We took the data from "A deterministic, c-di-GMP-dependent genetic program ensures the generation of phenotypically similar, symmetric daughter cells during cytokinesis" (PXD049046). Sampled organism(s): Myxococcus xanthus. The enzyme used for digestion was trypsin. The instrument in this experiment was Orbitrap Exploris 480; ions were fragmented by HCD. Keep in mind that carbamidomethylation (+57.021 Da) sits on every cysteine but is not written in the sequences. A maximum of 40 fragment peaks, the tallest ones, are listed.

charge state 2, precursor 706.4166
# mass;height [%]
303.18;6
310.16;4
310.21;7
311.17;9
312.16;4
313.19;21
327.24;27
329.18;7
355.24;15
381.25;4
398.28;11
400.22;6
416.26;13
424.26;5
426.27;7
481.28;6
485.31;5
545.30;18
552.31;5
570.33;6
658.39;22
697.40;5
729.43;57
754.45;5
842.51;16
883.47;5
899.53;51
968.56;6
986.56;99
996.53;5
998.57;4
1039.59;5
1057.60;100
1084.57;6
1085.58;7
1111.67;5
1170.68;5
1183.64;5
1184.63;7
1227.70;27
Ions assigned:
ion	m/z
y2 +QR	303.18
y3 +L	416.26
y4 +E	545.30
y5 +L	658.39
y6 +A	729.43
y7 +I	842.51
y8 +G	899.53
y9 +S	986.56
y10 +A	1057.60
y11 +L	1170.68
y12 +G	1227.70
b4	355.24
b5 +A	426.27
b7 +SG	570.33
b9 +IA	754.45
y9-H2O	968.56
y10-H2O	1039.59
b7-H2O	552.31
a4	327.24
a5	398.28
internal GLAS	329.18
Best match: ALGLASGIALELQR 99%
Modifications: none; Formula: C62H110N18O19; Matched intensity: 81%; Cleavages seen: 11 of 13; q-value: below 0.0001; Taxon: Myxococcus xanthus; Order taken from the database: A1-L2, Q13-R14